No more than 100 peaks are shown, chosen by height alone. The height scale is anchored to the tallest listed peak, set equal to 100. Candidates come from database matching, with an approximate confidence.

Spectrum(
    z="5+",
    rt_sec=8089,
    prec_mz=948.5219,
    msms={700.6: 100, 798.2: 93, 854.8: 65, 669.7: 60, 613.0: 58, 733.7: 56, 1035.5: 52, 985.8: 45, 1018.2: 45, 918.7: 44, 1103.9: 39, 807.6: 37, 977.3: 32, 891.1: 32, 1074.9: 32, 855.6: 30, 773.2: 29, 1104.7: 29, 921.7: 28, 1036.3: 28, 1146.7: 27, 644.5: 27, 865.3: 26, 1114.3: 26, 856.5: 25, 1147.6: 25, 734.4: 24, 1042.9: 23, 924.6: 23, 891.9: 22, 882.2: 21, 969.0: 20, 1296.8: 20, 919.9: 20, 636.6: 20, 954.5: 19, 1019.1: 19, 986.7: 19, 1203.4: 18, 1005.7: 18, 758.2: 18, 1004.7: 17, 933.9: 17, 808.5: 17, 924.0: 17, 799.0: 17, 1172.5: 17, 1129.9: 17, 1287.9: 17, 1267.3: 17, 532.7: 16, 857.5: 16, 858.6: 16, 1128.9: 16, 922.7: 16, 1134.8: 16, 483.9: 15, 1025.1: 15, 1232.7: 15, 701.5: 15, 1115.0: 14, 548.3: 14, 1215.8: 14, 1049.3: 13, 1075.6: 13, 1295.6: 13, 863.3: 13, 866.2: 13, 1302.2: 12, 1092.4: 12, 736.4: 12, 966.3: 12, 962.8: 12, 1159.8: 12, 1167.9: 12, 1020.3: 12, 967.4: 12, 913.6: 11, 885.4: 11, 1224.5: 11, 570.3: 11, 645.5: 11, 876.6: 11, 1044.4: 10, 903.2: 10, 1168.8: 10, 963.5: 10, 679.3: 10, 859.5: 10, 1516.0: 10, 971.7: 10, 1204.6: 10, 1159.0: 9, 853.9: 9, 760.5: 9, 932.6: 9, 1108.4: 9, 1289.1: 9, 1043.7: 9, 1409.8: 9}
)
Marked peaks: 644.5 = y6 | 807.6 = y13 2+ | 985.8 = y16 2+ | 1035.5 = y17 2+ | 1103.9 = y18 2+ | 1167.9 = y19 2+ | 700.6 = b2 | 483.9 = b4 2+ | 613.0 = b6 2+ | 669.7 = b7 2+ | 733.7 = b8 2+ | 798.2 = b9 2+ | 854.8 = b10 2+ | 918.7 = b11 2+ | 1018.2 = b13 2+ | 1074.9 = b14 2+ | 1203.4 = b16 2+ | 1267.3 = b17 2+ | 891.1 = b18 3+ | 645.5 = y6 isotope | 701.5 = b2 isotope
Best candidate: [+229.1629]-K[+229.1629]LHEEEIQELQAQIQEQHVQIDVDVSK[+229.1629]PDLTAALR
Reliability: 0.99
Also possible: none in contention
Modifications: a TMT 6/10/11-plex tag on the N-terminus, a TMT 6/10/11-plex tag on K1 and a TMT 6/10/11-plex tag on K27
Chemical formula: C199[13C]12H348N53[15N]3O66
Mass error: -3.8 ppm
Share of listed intensity explained: 41%
Bonds covered: 16 of 34
Measured neutral mass: 4737.573 Da
Order not shown by the fragments: K1-L2, H3-E4, A12-Q13, Q15-E16, Q20-D22, V23-D29, L30-R35

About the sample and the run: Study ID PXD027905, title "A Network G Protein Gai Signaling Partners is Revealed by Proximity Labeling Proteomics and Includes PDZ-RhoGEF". Sample from Homo sapiens. Digestion of the proteins employed trypsin. Instrument: Orbitrap Fusion; fragmentation: CID. Fragments were measured at unit resolution, so match them within 0.5 m/z.